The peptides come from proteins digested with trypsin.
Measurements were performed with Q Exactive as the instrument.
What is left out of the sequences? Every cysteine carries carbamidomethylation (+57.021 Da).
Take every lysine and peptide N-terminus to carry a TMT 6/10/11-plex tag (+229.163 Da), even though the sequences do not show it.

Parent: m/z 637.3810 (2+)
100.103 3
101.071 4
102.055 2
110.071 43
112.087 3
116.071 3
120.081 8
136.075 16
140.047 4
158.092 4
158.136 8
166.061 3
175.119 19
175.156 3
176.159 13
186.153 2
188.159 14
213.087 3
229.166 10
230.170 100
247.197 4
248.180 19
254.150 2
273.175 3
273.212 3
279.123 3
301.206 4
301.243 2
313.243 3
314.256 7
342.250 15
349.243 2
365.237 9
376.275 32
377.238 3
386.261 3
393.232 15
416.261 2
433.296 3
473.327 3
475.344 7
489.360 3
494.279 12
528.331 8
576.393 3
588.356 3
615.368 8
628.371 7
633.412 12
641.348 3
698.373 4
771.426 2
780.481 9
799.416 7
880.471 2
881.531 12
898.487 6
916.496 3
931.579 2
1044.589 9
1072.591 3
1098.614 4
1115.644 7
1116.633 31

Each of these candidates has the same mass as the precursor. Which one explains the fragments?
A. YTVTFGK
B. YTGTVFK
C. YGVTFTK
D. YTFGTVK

Candidate D. A count of matched b and y ions gives 7 for A, 6 for B, 4 for C and 12 for D.

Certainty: 99%
Peak labels: {"376.275": "y1", "475.344": "y2", "576.393": "y3", "633.412": "y4", "780.481": "y5", "881.531": "y6", "393.232": "b1", "494.279": "b2", "641.348": "b3", "698.373": "b4", "799.416": "b5", "898.487": "b6", "880.471": "b6-H2O", "365.237": "a1", "771.426": "a5", "628.371": "p-H2O²⁺", "120.081": "immonium F", "136.075": "immonium Y", "230.170": "intact tag"}